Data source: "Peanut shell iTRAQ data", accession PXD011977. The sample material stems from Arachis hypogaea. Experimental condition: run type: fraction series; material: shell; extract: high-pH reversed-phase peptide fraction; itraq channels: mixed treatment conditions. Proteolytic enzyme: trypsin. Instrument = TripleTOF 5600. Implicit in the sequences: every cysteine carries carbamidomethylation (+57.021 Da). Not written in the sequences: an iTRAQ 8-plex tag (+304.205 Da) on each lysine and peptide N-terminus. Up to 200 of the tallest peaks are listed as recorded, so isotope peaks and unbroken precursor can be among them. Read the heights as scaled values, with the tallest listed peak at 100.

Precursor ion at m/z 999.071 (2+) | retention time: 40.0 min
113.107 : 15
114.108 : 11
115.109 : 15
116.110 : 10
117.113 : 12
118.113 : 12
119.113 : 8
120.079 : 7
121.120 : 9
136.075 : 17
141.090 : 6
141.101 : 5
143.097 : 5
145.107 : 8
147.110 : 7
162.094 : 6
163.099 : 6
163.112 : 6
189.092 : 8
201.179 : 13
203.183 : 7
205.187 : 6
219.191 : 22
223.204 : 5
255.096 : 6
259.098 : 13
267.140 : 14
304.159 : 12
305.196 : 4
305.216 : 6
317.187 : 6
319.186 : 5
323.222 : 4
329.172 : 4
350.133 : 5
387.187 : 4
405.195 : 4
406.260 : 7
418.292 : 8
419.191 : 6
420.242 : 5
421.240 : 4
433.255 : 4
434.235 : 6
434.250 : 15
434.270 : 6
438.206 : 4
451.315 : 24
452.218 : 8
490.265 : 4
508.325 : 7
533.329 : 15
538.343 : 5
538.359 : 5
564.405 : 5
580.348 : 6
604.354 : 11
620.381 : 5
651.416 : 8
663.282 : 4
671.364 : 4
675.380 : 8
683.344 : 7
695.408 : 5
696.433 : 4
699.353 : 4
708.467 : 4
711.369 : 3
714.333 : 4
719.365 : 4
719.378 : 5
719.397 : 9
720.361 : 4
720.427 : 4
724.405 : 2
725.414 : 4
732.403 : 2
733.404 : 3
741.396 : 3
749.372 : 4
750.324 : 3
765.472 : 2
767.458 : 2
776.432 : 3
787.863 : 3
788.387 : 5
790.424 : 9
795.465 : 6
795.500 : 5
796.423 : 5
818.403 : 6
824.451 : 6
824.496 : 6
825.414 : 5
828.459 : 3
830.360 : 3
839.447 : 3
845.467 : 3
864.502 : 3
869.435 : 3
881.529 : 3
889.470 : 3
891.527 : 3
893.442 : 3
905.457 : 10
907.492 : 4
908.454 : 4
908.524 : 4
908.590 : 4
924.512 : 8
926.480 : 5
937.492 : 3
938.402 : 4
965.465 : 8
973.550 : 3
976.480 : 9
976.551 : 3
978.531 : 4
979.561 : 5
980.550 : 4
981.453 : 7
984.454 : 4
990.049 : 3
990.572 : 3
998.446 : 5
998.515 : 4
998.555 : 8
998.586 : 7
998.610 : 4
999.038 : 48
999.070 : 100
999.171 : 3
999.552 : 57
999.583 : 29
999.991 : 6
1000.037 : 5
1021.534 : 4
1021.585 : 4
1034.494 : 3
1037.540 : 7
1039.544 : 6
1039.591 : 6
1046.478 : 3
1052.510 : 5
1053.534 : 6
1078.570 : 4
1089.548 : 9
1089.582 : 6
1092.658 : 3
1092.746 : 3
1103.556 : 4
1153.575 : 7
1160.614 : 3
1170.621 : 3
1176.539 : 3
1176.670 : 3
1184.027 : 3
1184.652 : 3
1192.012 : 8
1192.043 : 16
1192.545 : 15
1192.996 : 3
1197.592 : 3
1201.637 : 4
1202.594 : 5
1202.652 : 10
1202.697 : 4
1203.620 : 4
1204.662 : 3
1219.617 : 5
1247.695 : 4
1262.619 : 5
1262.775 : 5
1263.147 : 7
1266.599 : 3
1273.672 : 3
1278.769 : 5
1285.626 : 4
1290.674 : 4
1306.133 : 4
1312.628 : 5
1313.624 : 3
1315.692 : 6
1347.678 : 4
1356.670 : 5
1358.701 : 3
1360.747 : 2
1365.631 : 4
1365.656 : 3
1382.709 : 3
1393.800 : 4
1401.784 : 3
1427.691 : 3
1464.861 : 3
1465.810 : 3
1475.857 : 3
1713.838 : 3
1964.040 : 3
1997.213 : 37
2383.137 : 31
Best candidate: EVADADALISSLGK (0.95)
Chemical formula: C73[13C]14H149N21[15N]2O29
Theoretical neutral mass: 1996.1302 Da
Explained intensity: 19%
Fragment matches:
reporter: 113.107
reporter: 114.108
reporter: 115.109
reporter: 116.110
reporter: 117.113
reporter: 118.113
reporter: 119.113
reporter: 121.120
tag ion: 305.216
a(1): 406.260
b(1): 434.250
y(1): 451.315
b(2): 533.329
y(8)-NH3++: 538.343
b(3): 604.354
y(4): 708.467
b(4): 719.397
y(12)-NH3++: 724.405
b(5): 790.424
y(5): 795.500
b(6): 905.457
y(6): 908.590
b(7): 976.480
parent-NH3++: 990.572
b(8): 1089.582
b(9)-H2O: 1184.652
b(9): 1202.652
y(10): 1278.769
b(11)-H2O: 1358.701
y(11): 1393.800